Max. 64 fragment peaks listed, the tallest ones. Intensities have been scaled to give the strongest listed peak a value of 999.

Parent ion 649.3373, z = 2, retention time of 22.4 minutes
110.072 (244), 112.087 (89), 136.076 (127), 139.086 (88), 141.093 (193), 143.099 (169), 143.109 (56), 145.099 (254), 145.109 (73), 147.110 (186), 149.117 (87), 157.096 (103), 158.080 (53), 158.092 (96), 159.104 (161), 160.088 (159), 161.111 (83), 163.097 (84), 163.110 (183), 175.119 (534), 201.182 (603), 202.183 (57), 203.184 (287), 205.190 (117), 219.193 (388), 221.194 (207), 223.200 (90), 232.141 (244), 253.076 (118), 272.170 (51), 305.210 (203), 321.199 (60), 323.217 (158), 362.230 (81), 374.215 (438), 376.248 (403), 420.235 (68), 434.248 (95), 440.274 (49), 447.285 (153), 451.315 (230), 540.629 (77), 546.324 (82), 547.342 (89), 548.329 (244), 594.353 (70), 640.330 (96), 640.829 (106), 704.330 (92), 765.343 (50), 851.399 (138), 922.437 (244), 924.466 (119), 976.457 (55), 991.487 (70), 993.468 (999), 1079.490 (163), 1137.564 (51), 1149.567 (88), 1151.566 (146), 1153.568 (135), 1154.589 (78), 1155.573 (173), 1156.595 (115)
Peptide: [iTRAQ8plex]-AAFSQDAQR
How sure: secure, 98%
PTMs: an iTRAQ 8-plex tag on the N-terminus
Formula: C48[13C]7H88N17[15N]O18
Calculated monoisotopic mass: 1296.6729 Da
Error: -9.9 ppm
Matched intensity: 26%
Bonds covered: 5 of 8
Neutral mass: 1296.660 Da
Termini: one end was not made by the enzyme
Peak annotations:
112.087 → R-NH3 immonium
158.092 → y1-NH3+
175.119 → y1+
305.210 → whole tag
374.215 → y3+
376.248 → b1+
447.285 → b2+
594.353 → b3+
640.330 → precursor-H2O++
640.829 → precursor-NH3++
704.330 → y6+
851.399 → y7+
922.437 → y8+
924.466 → b6+

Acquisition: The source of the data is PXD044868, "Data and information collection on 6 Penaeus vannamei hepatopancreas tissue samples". This one is from Penaeus vannamei. Conditions of this sample: material: hepatopancreas; treatment: white spot syndrome virus infection; time: 12 h post infection. Proteins were digested with trypsin. The mass spectrometer used for acquisition was Q Exactive HF.